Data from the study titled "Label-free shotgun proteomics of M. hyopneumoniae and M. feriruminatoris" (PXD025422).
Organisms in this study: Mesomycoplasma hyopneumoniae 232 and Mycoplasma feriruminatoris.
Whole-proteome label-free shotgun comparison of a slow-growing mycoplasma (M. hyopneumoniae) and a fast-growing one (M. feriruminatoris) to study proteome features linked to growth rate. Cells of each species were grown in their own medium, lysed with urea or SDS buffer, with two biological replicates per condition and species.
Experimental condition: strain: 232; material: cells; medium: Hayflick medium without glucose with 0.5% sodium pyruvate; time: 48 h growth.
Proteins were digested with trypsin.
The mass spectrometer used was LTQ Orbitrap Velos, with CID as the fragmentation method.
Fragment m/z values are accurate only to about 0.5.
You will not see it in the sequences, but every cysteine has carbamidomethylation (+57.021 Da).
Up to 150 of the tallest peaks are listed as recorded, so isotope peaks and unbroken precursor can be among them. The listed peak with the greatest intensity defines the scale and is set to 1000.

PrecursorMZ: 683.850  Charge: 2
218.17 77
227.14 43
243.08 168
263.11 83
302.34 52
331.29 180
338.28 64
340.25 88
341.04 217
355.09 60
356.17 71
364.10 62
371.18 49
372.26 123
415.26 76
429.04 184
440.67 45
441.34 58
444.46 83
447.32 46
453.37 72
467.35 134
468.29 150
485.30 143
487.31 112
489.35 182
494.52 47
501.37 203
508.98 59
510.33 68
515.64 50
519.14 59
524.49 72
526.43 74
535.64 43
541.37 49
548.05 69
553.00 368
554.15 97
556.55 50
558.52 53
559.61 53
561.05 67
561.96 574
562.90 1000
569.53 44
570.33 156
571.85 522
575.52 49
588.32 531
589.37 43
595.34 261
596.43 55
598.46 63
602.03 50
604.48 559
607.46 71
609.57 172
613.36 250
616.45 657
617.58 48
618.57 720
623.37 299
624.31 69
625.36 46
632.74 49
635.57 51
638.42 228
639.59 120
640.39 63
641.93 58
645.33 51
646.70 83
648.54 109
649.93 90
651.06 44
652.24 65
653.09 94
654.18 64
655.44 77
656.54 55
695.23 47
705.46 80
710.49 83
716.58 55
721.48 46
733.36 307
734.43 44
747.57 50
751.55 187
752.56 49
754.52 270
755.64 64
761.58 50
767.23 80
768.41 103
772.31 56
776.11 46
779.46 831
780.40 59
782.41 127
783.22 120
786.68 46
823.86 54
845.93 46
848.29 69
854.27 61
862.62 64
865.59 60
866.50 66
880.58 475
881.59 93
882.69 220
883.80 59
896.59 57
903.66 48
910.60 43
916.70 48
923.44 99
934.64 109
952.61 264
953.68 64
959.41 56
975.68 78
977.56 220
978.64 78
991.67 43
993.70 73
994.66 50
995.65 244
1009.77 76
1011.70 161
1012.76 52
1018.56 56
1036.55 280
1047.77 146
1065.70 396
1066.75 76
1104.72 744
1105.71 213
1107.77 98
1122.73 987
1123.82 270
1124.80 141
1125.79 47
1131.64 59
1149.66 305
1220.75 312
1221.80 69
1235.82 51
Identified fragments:
- 218.17: y2 +AK
- 331.29: y3 +L
- 444.46: y4 +L
- 501.37: y5 +G
- 616.45: y6 +D
- 779.46: y7 +Y
- 880.58: y8 +T
- 995.65: y9 +D
- 571.85: y10++ +F
- 372.26: b3 +[Gln->pyro-Glu]-QIF
- 487.31: b4 +D
- 588.32: b5 +T
- 751.55: b6 +Y
- 866.50: b7 +D
- 923.44: b8 +G
- 1036.55: b9 +L
- 1149.66: b10 +L
- 1220.75: b11 +A
- 598.46: y6-H2O
- 761.58: y7-H2O
- 862.62: y8-H2O
- 977.56: y9-H2O
- 570.33: b5-H2O
- 733.36: b6-H2O
- 1018.56: b9-H2O
- 1131.64: b10-H2O
- 589.37: b5 isotope
- 617.58: y6 isotope
- 752.56: b6 isotope
- 780.40: y7 isotope
- 881.59: y8 isotope
- 1221.80: b11 isotope
Peptide candidates:
1. [Gln->pyro-Glu]-QIFDTYDGLLAK, probability 99%
Modifications: cyclisation to pyroglutamate on the N-terminus; Monoisotopic mass: 1365.6816 Da; Intensity explained: 30%; Bonds covered: 10 of 11; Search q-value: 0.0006; From protein: DNA-directed RNA polymerase subunit beta' (rpoC, Q5ZZS2); Position in protein: 721-732; Taxon: Mesomycoplasma hyopneumoniae; Measured neutral mass: 1365.685 Da